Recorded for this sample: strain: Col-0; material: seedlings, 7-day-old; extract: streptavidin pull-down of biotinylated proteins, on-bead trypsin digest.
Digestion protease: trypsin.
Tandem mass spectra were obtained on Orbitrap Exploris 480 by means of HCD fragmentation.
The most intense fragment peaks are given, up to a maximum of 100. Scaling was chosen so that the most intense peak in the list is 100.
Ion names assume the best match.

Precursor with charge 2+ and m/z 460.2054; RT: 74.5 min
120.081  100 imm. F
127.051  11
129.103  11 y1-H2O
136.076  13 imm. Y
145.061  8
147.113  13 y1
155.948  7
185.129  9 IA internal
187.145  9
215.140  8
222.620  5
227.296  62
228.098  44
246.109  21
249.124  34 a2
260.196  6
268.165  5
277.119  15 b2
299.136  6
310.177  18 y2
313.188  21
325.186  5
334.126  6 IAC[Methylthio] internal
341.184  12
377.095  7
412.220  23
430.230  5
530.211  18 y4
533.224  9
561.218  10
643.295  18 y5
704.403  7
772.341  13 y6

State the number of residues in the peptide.
It has 7 residues.

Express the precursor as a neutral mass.
918.396 Da, which is the difference m/z − 1.00728 multiplied by 2.

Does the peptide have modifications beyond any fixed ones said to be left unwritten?
Yes. To report: methylthio (MMTS) blocking on C5.

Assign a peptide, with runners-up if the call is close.
* FEIAC[Methylthio]YK | 99%

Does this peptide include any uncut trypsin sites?
Missed cleavages: none.

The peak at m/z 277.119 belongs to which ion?
m/z: 277.119 | Ion: b2 | Description: the first 2 residues (FE), charge 1+

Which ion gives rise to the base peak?
m/z 120.081 is imm. F: the immonium ion of phenylalanine.